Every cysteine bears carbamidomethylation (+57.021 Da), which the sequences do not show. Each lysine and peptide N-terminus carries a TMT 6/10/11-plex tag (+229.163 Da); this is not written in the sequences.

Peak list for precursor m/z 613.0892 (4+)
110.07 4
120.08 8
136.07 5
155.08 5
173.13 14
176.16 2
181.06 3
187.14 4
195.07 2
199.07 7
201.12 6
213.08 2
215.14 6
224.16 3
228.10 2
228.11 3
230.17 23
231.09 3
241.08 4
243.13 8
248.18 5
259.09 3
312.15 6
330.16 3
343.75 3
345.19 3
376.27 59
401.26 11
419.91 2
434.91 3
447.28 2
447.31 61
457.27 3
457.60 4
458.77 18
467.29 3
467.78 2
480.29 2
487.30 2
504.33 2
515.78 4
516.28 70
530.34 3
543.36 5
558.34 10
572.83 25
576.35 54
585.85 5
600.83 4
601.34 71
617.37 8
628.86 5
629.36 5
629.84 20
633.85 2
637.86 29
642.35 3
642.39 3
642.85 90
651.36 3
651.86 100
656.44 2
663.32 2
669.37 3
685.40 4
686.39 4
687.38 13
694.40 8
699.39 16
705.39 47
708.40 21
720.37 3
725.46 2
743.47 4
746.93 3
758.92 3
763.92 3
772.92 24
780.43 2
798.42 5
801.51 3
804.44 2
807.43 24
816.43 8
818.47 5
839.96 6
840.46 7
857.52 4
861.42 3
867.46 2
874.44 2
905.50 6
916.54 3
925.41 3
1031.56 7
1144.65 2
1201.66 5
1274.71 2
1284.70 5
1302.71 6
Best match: KVDDDLGTIESLEEAK (0.99)
Modified residues: only the fixed ones; Chemical formula: C98[13C]12H184N21[15N]3O37; Calculated monoisotopic mass: 2448.3568 Da; Explained intensity: 77%; Protein's organism: Mus musculus; Stretches of unproven order: K1-V2
Fragment annotation: y1 (376.27), y2 (447.31), y2++ (224.16), y3 (576.35), y4 (705.39), y5 (818.47), y6 (905.50), b2++ (343.75), b3 (801.51), b3++ (401.26), b4 (916.54), b4++ (458.77), b5 (1031.56), b5++ (516.28), b6 (1144.65), b6++ (572.83), b7 (1201.66), b7++ (601.34), b8 (1302.71), b8++ (651.86), b9++ (708.40), b10++ (772.92), b11++ (816.43), y3-H2O (558.34), y4-H2O (687.38), b8-H2O (1284.70), b8-H2O++ (642.85), b9-H2O++ (699.39), b10-H2O++ (763.92), b11-H2O++ (807.43), a8 (1274.71), int SL-CO (173.13), int TI-CO (187.14), int SL (201.12), int TI (215.14), int EE-CO (231.09), int EE-H2O (241.08), int IE (243.13), int EE (259.09), int IES-H2O (312.15), int IES (330.16), tag ion (230.17)

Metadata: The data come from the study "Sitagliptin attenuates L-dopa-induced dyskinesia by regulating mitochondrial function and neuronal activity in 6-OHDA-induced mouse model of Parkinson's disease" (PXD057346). Derived from Mus musculus. Sample conditions: run type: fraction series; material: striatum; mixed conditions: vehicle + L-dopa and sitagliptin + L-dopa; fraction: fraction 05. The peptides come from proteins digested with trypsin. Instrument: Orbitrap Exploris 240 (fragmentation by HCD).